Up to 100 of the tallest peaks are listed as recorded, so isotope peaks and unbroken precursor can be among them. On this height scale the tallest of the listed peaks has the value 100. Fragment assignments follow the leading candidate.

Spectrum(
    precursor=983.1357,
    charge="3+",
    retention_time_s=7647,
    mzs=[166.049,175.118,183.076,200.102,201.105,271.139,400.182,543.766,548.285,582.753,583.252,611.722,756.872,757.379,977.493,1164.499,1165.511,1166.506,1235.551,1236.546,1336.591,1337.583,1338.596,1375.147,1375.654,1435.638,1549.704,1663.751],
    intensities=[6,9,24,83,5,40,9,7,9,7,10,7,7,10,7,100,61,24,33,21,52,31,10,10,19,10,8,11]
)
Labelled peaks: {"175.118": "y1", "548.285": "y4", "1164.499": "y9", "582.753": "y9^2+", "1336.591": "y11", "1549.704": "y13", "200.102": "b2", "271.139": "b3", "400.182": "b4", "756.872": "b14^2+", "183.076": "b2-NH3", "201.105": "b2 iso1", "757.379": "b14^2+ iso1", "1165.511": "y9 iso1", "1166.506": "y9 iso2", "1337.583": "y11 iso1", "1338.596": "y11 iso2"}
Rank 1: AQAETGEIKGHYLNVTAPTC[Carbamidomethyl]EEMLER (prob. 90%)
PTMs: carbamidomethylation on C20
Formula: C124H199N35O44S2
Monoisotopic mass: 2946.3852 Da
Explained intensity: 78%
Precursor neutral mass: 2946.385 Da

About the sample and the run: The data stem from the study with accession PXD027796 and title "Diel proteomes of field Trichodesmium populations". The sample: organism: Trichodesmium; material: colonies of mixed morphology; setting: open ocean surface, subtropical Atlantic; extract: SDS protein extract, tryptic digest. Protein digestion was performed with trypsin. The measurements were made on Q Exactive HF.